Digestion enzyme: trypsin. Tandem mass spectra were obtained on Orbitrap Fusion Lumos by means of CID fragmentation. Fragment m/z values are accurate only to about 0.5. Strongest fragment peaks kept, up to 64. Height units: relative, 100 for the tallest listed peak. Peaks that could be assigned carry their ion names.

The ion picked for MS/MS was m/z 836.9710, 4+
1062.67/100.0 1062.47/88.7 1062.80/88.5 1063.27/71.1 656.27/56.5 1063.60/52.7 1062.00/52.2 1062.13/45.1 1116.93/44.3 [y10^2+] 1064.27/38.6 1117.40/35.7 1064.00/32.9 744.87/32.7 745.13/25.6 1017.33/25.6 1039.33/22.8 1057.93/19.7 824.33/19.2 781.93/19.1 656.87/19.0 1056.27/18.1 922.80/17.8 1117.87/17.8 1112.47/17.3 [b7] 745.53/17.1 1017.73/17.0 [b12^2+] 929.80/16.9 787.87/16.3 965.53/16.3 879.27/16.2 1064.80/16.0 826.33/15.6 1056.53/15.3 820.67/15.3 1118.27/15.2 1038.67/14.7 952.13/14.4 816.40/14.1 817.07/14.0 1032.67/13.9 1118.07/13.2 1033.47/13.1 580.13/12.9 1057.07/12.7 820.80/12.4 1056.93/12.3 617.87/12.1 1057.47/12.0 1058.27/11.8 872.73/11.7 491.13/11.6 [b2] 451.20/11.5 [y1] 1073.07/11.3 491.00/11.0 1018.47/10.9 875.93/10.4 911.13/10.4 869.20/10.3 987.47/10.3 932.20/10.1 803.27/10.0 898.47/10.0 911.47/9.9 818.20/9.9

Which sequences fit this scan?
* (tmtpro)-ADTQTYQPYNK(tmtpro)DWIK(tmtpro)EK(tmtpro) (prob. 99%)

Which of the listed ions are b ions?
b2, b7 and b12.

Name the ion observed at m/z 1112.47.
m/z 1112.47 is identified as b7, representing the first 7 residues (ADTQTYQ), charge 1+.